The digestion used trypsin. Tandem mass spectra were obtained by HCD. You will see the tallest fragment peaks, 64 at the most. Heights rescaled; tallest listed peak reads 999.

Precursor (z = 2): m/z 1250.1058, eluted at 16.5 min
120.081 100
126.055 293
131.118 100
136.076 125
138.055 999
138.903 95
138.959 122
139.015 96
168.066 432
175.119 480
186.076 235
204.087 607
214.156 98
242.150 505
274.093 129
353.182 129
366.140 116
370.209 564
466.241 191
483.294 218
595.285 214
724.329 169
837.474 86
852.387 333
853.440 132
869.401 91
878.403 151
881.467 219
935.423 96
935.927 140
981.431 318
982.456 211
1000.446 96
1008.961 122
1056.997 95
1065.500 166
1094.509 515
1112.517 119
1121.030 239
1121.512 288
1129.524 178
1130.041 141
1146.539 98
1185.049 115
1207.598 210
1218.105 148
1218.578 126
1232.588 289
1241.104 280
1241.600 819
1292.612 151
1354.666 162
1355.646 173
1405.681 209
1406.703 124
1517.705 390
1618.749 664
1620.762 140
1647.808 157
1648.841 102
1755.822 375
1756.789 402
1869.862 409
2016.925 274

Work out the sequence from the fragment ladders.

Precursor neutral mass is 2498.197 Da (m/z 1250.1058, charge state 2+).

Start at 19.018 (water plus a proton) and follow the y series from the C-terminus:
y1 175.119: +156.101 = R
y3 466.241: +291.122 = a gap, perhaps Q + Y
y4 595.285: +129.044 = E
y5 724.329: +129.044 = E
y6 852.387: +128.058 = Q
y7 981.431: +129.044 = E
y8 1094.509: +113.078 = L/I
y9 1207.598: +113.089 = L/I
y10 1354.666: +147.068 = F
y11 1517.705: +163.039 = M(+31.99)
y12 1618.749: +101.044 = T
y13 1755.822: +137.073 = H
y14 1869.862: +114.040 = N
y15 2016.925: +147.063 = F
From the last y ion up to MH+: 482.28 = a stretch that the mass alone does not identify

Reading from the N-terminal end, the b series starts at a proton (1.007):
b2 242.150: +241.143 = a gap, perhaps L/I + Q
b3 370.209: +128.059 = Q
b4 483.294: +113.085 = L/I
b 881.467: +398.173 = a stretch that the mass alone does not identify
b 1292.612: +411.145 = a stretch that the mass alone does not identify
b 1405.681: +113.069 = L/I
b 1647.808: +242.127 = a gap, perhaps E + L/I, or K + N

So far the sequence reads {241.143}QLFNHTM[Dioxidation]FLLEQEE{291.122}R, with masses in place of the unread parts. Each L may be isoleucine.

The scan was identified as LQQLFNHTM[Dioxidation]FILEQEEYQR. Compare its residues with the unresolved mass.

LQ accounts for the 241.143 gap (calc. 241.143).
YQ accounts for the 291.122 gap (calc. 291.122).
Peptide mass: 2498.190 Da (calculated).

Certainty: probable
Peak identities: 175.119: y1, 466.241: y3, 595.285: y4, 724.329: y5, 852.387: y6, 981.431: y7, 1094.509: y8, 1207.598: y9, 1354.666: y10, 1517.705: y11, 1618.749: y12, 1755.822: y13, 878.403: y13²⁺, 1869.862: y14, 935.423: y14²⁺, 2016.925: y15, 1008.961: y15²⁺, 1065.500: y16²⁺, 1129.524: y17²⁺, 242.150: b2, 370.209: b3, 483.294: b4, 881.467: b7, 1292.612: b10, 1405.681: b11, 1647.808: b13, 869.401: y13-H2O²⁺, 1000.446: y15-NH3²⁺, 1056.997: y16-NH3²⁺, 1121.030: y17-NH3²⁺, 1185.049: y18-NH3²⁺, 353.182: b3-NH3, 214.156: a2, 1241.104: prec-H2O²⁺, 1241.600: prec-NH3²⁺, 120.081: immonium F, 136.076: immonium Y, 935.927: y14²⁺ M+1